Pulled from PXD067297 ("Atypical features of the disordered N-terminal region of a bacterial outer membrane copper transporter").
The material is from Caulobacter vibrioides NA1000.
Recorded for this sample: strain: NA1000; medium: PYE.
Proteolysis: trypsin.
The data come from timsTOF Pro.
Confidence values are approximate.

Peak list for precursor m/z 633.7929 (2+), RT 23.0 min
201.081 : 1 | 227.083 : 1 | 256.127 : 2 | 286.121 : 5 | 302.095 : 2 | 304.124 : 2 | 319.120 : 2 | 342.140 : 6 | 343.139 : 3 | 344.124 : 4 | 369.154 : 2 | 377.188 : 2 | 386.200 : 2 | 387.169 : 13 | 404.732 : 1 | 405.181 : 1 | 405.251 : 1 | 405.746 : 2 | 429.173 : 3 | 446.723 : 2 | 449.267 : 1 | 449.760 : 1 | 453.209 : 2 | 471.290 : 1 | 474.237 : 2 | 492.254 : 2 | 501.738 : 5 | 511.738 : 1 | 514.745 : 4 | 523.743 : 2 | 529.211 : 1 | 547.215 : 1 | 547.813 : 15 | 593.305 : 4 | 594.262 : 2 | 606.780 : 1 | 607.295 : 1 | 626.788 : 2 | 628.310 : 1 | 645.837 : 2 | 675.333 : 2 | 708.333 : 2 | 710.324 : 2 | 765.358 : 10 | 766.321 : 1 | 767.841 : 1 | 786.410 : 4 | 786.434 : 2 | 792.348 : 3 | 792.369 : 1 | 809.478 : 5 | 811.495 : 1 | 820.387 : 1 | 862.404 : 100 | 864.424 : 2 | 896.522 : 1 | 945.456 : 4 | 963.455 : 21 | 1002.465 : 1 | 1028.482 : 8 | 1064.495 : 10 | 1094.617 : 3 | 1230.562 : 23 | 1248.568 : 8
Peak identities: y4 492.25, y5 593.31, y6 708.33, y7 765.36, y8 862.40, y9 963.46, y10 1064.50, b4 405.18, y9-18 945.46, y10-18(2+) 523.74, b3-18 286.12, b4-18 387.17, internal TPG 256.13
Best hit: AMTTPGDTSMVR (prob. 99%)
Mods: none
Chemical formula: C50H87N15O19S2
Monoisotopic mass: 1265.5744 Da
Error: -2.5 ppm
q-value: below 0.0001
Precursor neutral mass: 1265.571 Da
Termini: one end was not made by the enzyme